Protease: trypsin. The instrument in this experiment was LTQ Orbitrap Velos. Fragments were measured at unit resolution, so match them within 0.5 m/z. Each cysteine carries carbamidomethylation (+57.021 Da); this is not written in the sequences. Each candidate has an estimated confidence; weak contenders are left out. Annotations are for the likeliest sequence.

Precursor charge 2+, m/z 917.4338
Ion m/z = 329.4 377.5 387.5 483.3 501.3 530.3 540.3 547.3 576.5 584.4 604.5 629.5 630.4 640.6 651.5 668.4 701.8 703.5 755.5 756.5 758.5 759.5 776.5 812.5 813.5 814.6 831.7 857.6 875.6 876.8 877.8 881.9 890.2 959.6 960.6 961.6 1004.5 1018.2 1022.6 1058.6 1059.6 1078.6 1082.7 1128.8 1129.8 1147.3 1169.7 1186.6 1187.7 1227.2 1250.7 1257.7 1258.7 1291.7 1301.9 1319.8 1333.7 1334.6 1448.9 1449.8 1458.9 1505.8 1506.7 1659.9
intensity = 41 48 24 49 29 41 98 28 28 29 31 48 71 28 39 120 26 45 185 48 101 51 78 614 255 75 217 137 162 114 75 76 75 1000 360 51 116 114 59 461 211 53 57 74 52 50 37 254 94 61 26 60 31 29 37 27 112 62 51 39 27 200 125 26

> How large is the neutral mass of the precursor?
1832.853 Da. Working: subtract the proton mass 1.00728 from the m/z, then multiply by 2.

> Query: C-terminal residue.
R (arginine).

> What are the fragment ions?
y3 377.5, y4 540.3, y5 668.4, y6 755.5, y7 812.5, y8 959.6, y9 1058.6, y10 1186.6, y11 1333.7, y12 1448.9, y13 1505.8, y15²⁺ 831.7, b4 329.4, b6 501.3, b8 776.5, b9 875.6, b10 1022.6, b16 1659.9, y5-NH3 651.5, y10-NH3 1169.7, b6-H2O 483.3, b7-H2O 630.4, b8-H2O 758.5, b9-H2O 857.6, b10-H2O 1004.5, y6 13C 756.5, y7 13C 813.5, b9 13C 876.8, y8 13C 960.6, y9 13C 1059.6, y10 13C 1187.7, y11 13C 1334.6, y12 13C 1449.8, y13 13C 1506.7

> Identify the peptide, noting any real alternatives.
TAGVGDFQVFGSQYAMR [very strong]

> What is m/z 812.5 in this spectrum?
m/z 812.5 is assigned as y7, that is, the last 7 residues (GSQYAMR), charge 1+.

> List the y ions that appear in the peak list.
y3, y4, y5, y6, y7, y8, y9, y10, y11, y12, y13 and y15.

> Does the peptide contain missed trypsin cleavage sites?
No missed sites.

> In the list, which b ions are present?
b4, b6, b8, b9, b10 and b16.